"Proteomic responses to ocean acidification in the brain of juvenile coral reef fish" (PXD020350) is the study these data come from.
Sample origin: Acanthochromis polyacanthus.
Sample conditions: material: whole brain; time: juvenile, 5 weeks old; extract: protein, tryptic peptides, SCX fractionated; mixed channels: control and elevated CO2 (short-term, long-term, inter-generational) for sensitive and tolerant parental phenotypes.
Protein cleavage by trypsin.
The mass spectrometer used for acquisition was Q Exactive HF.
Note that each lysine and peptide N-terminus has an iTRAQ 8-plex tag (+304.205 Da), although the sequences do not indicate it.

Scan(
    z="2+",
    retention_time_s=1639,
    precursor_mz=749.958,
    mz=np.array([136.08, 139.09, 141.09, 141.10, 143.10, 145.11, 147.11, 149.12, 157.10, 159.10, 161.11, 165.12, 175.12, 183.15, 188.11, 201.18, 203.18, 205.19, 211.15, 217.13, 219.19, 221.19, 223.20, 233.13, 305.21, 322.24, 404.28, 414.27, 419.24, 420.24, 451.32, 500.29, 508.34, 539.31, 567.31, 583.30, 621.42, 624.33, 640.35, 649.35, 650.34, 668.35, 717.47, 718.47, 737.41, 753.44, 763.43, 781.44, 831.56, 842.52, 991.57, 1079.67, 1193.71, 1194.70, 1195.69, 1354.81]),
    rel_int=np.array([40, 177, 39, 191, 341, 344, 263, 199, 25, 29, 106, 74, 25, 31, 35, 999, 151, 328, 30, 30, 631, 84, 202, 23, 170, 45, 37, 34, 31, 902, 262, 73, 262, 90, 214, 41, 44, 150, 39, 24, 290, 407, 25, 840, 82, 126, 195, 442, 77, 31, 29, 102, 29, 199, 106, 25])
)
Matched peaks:
  451.32 y1 +K
  508.34 y2 +G
  621.42 y3 +I
  718.47 y4 +P
  831.56 y5 +I
  1079.67 y7 +FT
  420.24 b1 +D
  567.31 b2 +F
  668.35 b3 +T
  781.44 b4 +I
  991.57 b6 +PI
  650.34 b3-18
  763.43 b4-18
  539.31 a2
  640.35 a3
  753.44 a4
  183.15 int. IP-28
  211.15 int. IP
  305.21 whole tag
Rank 1: DFTIPIGK (prob. 99%)
Monoisotopic mass: 1497.9016 Da
Bond coverage: 7 of 7
Observed mass: 1497.901 Da